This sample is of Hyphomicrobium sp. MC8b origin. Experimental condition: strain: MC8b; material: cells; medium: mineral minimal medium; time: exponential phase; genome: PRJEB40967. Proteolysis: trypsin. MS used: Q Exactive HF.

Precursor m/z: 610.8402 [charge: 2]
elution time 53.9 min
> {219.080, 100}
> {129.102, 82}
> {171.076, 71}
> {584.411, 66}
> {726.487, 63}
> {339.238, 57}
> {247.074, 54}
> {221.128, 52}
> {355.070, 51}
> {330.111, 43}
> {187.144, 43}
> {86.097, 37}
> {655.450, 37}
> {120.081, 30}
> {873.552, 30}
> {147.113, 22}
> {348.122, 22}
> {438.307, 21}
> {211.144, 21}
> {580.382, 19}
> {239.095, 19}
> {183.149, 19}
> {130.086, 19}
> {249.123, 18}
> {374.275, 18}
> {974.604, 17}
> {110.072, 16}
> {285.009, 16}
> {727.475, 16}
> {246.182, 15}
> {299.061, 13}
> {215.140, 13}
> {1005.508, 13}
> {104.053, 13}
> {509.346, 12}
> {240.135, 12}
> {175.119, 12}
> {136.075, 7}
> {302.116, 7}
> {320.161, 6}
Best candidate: DMTFAAPLKVK, firm
PTMs: none | Formula: C56H93N13O15S | Theoretical neutral mass: 1219.6635 Da | Backbone bonds with an ion: 8 of 10 | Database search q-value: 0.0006 | Protein: DNA-directed RNA polymerase subunit beta (rpoB, A0A1I7NCW8) | Residues the ladder does not order: D1-M2, P7-L8
Identified fragments:
- 147.113: y1
- 246.182: y2
- 374.275: y3
- 584.411: y5
- 655.450: y6
- 726.487: y7
- 873.552: y8
- 974.604: y9
- 247.074: b2
- 348.122: b3
- 129.102: y1-H2O
- 130.086: y1-NH3
- 330.111: b3-H2O
- 219.080: a2
- 183.149: int(PL-CO)
- 211.144: int(PL)
- 221.128: int(TF-CO)
- 240.135: int(AAP)
- 249.123: int(TF)
- 320.161: int(TFA)
- 339.238: int(PLK)
- 438.307: int(PLKV)
- 86.097: imm L/I
- 104.053: imm M
- 120.081: imm F